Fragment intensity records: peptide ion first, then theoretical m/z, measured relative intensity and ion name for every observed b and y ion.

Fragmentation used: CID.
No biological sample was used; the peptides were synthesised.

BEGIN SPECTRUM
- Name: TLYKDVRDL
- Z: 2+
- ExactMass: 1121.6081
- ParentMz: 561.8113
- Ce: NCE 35
    Ion m/z  norm. int.       label
    502.298       10000       y(4)+
    454.745        7998      y(7)++
    621.324        5498       b(5)+
    617.325        5298       y(5)+
    908.484        3101       y(7)+
    745.420        2900       y(6)+
    496.264        2400      b(8)++
    511.287        1700      y(8)++
    215.139        1300       b(2)+
    378.202        1100       b(3)+
    506.297         800       b(4)+
    403.230         700       y(3)+
    438.751         500      b(7)++
    720.393         500       b(6)+
    247.129         400       y(2)+
    373.214         200      y(6)++
END SPECTRUM

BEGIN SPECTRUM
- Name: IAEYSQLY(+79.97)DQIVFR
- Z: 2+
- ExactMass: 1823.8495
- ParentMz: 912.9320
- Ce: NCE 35
    Ion m/z  norm. int.       label
   1020.455       10000       y(7)+
   1133.539        6099       y(8)+
   1348.630        5498      y(10)+
    421.256        5098       y(3)+
    777.425        4299       y(6)+
   1404.608        3799      b(11)+
    322.187        3401       y(2)+
    820.871        3301     y(12)++
    805.409        2900       b(7)+
   1503.677        2800      b(12)+
    756.350        2400     y(11)++
    534.340        2200       y(4)+
    662.398        2200       y(5)+
   1048.439        2000       b(8)+
    692.325        1899       b(6)+
   1163.466        1700       b(9)+
   1291.524        1600      b(10)+
    856.390        1200     y(13)++
   1650.745        1200      b(13)+
    674.818        1100     y(10)++
   1511.693        1100      y(11)+
    477.234         900       b(4)+
    314.171         600       b(3)+
    564.266         400       b(5)+
   1261.598         400       y(9)+
    631.302         300      y(9)++
END SPECTRUM

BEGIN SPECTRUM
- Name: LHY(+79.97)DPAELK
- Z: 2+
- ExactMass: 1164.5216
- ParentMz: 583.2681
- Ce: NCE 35
    Ion m/z  norm. int.       label
    557.329       10000       y(5)+
    915.386        8101       y(7)+
    609.207        7500       b(4)+
    526.726        7202      y(8)++
    906.339        4399       b(7)+
    251.150        3000       b(2)+
    260.197        1801       y(2)+
   1019.423        1600       b(8)+
    777.297        1100       b(6)+
    494.180         900       b(3)+
    672.356         900       y(6)+
    389.239         500       y(3)+
    453.673         500      b(7)++
    510.215         300      b(8)++
    460.277         100       y(4)+
   1052.445         100       y(8)+
END SPECTRUM

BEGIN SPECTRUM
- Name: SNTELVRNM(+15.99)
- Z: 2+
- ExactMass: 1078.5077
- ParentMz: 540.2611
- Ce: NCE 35
    Ion m/z  norm. int.       label
    436.197       10000       y(3)+
    644.325        3899       b(6)+
    648.350        3899       y(5)+
    800.426        3301       b(7)+
    878.440        2600       y(7)+
    777.392        1899       y(6)+
    280.096        1801       y(2)+
    535.266        1801       y(4)+
    439.724        1600      y(7)++
    432.173        1200       b(4)+
    914.469        1000       b(8)+
    202.082         900       b(2)+
    303.130         700       b(3)+
    496.745         600      y(8)++
    166.053         200       y(1)+
    457.738         200      b(8)++
    545.257         200       b(5)+
END SPECTRUM

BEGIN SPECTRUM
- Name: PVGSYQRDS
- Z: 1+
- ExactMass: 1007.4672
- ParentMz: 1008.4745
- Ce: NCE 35
    Ion m/z  norm. int.       label
    903.432       10000       b(8)+
    788.405        2900       b(7)+
    812.353        1600       y(7)+
    632.304         700       b(6)+
    911.422         600       y(8)+
    668.300         400       y(5)+
    755.332         400       y(6)+
    504.245         200       b(5)+
    505.237         200       y(4)+
    341.182         100       b(4)+
END SPECTRUM

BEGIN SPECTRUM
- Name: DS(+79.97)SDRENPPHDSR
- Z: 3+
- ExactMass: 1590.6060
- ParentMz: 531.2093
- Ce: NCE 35
    Ion m/z  norm. int.       label
    354.675       10000      y(6)++
    262.151        6669       y(2)+
    665.738        5128     b(11)++
    611.290        3078       y(5)+
    884.278        2821       b(7)+
    411.696        2309      y(7)++
    514.237        2052       y(4)+
    442.643        1796      b(7)++
    655.298        1796     y(11)++
    370.065        1539       b(3)+
    554.268        1539      y(9)++
    608.225        1539     b(10)++
    491.169        1026      b(8)++
    770.235        1026       b(6)+
    257.622         769      y(4)++
    708.342         769       y(6)+
    306.148         513      y(5)++
    377.178         513       y(3)+
    485.092         513       b(4)+
    709.254         513     b(12)++
    175.119         257       y(1)+
    641.193         257       b(5)+
END SPECTRUM

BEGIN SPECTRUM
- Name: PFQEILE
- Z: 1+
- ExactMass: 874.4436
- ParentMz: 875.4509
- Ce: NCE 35
    Ion m/z  norm. int.       label
    728.398       10000       b(6)+
    615.314        9702       b(5)+
    502.230        5098       b(4)+
    373.187        2700       b(3)+
    631.330         400       y(5)+
    503.271         200       y(4)+
END SPECTRUM

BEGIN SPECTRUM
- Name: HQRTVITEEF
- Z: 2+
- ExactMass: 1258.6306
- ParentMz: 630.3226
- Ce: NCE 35
    Ion m/z  norm. int.       label
    547.783       10000      b(9)++
    735.426        2300       b(6)+
    483.262        1899      b(8)++
    525.219         900       y(4)+
    965.516         900       b(8)+
    622.342         700       b(5)+
    418.741         500      b(7)++
   1122.579         500       y(9)+
    836.474         400       b(7)+
    994.520         400       y(8)+
    295.129         300       y(2)+
    424.171         300       y(3)+
    497.764         300      y(8)++
   1094.559         300       b(9)+
    266.125         200       b(2)+
    368.217         200      b(6)++
    422.226         200       b(3)+
    523.274         200       b(4)+
END SPECTRUM

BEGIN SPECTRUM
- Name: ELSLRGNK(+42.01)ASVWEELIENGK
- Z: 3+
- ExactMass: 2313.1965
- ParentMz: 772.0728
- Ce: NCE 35
    Ion m/z  norm. int.       label
    877.957       10000     b(15)++
    934.499       10000     b(16)++
   1117.552        9102       y(9)+
    560.304        8999       y(5)+
    999.021        8901     b(17)++
    447.220        7402       y(4)+
    802.430        5498       y(7)+
    692.373        5400     b(12)++
    931.473        5098       y(8)+
    821.415        4800     b(14)++
    756.894        4500     b(13)++
    599.351        4299       b(5)+
   1197.659        3799      b(11)+
    673.388        3601       y(6)+
    559.280        3501      y(9)++
   1056.042        3401     b(18)++
   1036.542        2900     y(18)++
    318.177        2500       y(3)+
    506.283        2000      b(9)++
    549.799        2000     b(10)++
   1011.558        1700       b(9)+
   1084.553        1400     b(19)++
   1093.084        1400     y(19)++
   1303.653        1300      y(11)+
   1098.590        1100      b(10)+
    470.764        1000      b(8)++
    687.849        1000     y(12)++
    656.373         900       b(6)+
   1216.621         900      y(10)+
    652.330         800     y(11)++
    936.484         700     y(16)++
    940.521         600       b(8)+
    858.434         500     y(15)++
    466.240         400      y(8)++
    608.814         400     y(10)++
    829.923         400     y(14)++
   1374.690         400      y(12)+
   1383.738         400      b(12)+
    243.134         300       b(2)+
    300.179         300      b(5)++
    401.719         300      y(7)++
    330.166         200       b(3)+
    337.198         200      y(6)++
    443.250         200       b(4)+
    993.026         200     y(17)++
    328.690         100      b(6)++
END SPECTRUM

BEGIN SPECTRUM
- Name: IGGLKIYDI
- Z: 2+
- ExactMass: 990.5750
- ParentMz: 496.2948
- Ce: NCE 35
    Ion m/z  norm. int.       label
    860.488       10000       b(8)+
    430.747        6401      b(8)++
    745.461        5698       b(7)+
    878.498        3701       y(8)+
    247.129        3201       y(2)+
    382.731        3201      y(6)++
    821.477        3000       y(7)+
    651.371        2500       y(5)+
    582.397        2100       b(6)+
    439.753        1400      y(8)++
    410.192        1300       y(3)+
    171.113        1200       b(2)+
    469.313        1100       b(5)+
    341.218         900       b(4)+
    373.234         700      b(7)++
    228.134         600       b(3)+
    411.242         600      y(7)++
    523.276         500       y(4)+
    764.455         500       y(6)+
    235.160         100      b(5)++
END SPECTRUM